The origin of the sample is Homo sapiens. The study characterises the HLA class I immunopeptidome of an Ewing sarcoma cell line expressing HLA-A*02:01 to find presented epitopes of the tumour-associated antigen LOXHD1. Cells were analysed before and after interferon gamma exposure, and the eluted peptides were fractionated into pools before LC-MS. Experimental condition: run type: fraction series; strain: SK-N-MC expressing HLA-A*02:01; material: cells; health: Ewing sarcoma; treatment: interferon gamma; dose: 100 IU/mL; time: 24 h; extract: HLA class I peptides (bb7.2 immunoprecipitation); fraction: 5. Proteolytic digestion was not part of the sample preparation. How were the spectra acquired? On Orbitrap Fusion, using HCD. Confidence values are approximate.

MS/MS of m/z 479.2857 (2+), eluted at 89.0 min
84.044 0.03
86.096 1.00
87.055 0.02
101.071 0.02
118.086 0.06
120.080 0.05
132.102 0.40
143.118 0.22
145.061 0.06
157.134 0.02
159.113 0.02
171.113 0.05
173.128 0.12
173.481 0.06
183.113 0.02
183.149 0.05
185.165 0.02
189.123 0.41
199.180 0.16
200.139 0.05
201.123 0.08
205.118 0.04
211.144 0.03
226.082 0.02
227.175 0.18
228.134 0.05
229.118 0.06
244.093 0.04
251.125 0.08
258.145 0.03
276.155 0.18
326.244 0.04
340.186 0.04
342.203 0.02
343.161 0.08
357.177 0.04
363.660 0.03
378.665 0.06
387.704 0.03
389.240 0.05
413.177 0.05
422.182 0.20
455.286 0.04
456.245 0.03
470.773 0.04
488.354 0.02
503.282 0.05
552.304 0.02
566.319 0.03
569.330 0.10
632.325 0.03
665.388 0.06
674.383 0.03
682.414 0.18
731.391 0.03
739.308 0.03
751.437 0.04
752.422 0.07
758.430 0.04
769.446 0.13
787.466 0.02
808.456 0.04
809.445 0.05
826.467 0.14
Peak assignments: 132.102 y1+ +L, 189.123 y2+ +G, 276.155 y3+ +S, 389.240 y4+ +I, 503.282 y5+ +N, 632.325 y6+ +E, 731.391 y7+ +V, 227.175 b2+ +LL, 326.244 b3+ +V, 455.286 b4+ +E, 569.330 b5+ +N, 682.414 b6+ +I, 769.446 b7+ +S, 826.467 b8+ +G, 171.113 y2-H2O+, 258.145 y3-H2O+, 552.304 b5-NH3+, 665.388 b6-NH3+, 751.437 b7-H2O+, 752.422 b7-NH3+, 808.456 b8-H2O+, 809.445 b8-NH3+, 199.180 a2+, 470.773 precursor-NH3++, 145.061 internal-SG, 173.128 internal-IS-CO, 183.113 internal-IS-H2O, 200.139 internal-NI-CO, 201.123 internal-IS, 226.082 internal-EN-H2O, 228.134 internal-NI, 229.118 internal-VE, 244.093 internal-EN, 342.203 internal-LVE, 343.161 internal-VEN, 357.177 internal-ENI, 456.245 internal-LVEN, 84.044 immonium E-H2O, 86.096 immonium L/I, 87.055 immonium N
Match: LLVENISGL (prob. 99%)
Modifications: none; Chemical formula: C43H76N10O14; Monoisotopic mass: 956.5542 Da; Error: +2.7 ppm; Explained intensity: 77%; Cleavages seen: 7 of 8; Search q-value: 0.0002; Organism: Homo sapiens; Measured neutral mass: 956.557 Da; Order not shown by the fragments: none